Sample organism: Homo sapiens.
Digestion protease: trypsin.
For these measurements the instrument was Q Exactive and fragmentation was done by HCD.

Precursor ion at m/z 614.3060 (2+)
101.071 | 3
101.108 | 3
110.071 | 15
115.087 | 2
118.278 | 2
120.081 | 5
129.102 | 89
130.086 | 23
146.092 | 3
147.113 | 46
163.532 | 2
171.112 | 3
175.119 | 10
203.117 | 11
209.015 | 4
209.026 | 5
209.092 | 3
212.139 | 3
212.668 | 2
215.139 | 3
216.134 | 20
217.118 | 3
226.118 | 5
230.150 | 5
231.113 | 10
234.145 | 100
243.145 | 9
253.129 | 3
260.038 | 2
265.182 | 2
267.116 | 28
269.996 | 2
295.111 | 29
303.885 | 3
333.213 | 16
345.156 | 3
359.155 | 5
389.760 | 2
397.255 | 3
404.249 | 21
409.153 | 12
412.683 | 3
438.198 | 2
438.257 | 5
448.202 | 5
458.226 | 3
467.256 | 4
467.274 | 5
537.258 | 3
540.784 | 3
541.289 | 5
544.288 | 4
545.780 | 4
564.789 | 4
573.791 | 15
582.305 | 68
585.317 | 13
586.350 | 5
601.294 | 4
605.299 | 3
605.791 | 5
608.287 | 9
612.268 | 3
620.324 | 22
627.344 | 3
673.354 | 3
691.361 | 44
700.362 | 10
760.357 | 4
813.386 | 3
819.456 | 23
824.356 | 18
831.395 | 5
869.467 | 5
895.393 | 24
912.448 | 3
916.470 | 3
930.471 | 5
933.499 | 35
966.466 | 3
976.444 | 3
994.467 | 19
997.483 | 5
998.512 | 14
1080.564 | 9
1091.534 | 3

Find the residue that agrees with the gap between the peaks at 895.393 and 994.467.
The gap comes to 99.074. The residue that fits is valine (V), residue mass 99.068.

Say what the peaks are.
147.113 is y1, 234.145 is y2, 333.213 is y3, 404.249 is y4, 620.324 is y6, 691.361 is y7, 819.456 is y8, 933.499 is y9, 467.256 is y9++, 1080.564 is y10, 540.784 is y10++, 295.111 is b2, 409.153 is b3, 608.287 is b5, 824.356 is b7, 412.683 is b7++, 895.393 is b8, 448.202 is b8++, 994.467 is b9, 129.102 is y1-H2O, 130.086 is y1-NH3, 216.134 is y2-H2O, 217.118 is y2-NH3, 673.354 is y7-H2O, 916.470 is y9-NH3, 231.113 is b2-CH4SO, 345.156 is b3-CH4SO, 544.288 is b5-CH4SO, 760.357 is b7-CH4SO, 831.395 is b8-CH4SO, 930.471 is b9-CH4SO, 267.116 is a2, 966.466 is a9, 582.305 is prec-CH4SO++, 605.299 is prec-H2O++, 605.791 is prec-NH3++, 171.112 is AV internal, 243.145 is NK internal, 359.155 is ATDA internal, 101.108 is K immonium, 120.081 is F immonium

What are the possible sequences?
M[Oxidation]FNKATDAVSK (firm, 99%)

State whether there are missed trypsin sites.
The sequence shows 1: after K4.

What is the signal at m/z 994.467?
m/z: 994.467 | Ion: b9 | Description: the first 9 residues (MFNKATDAV), charge 1+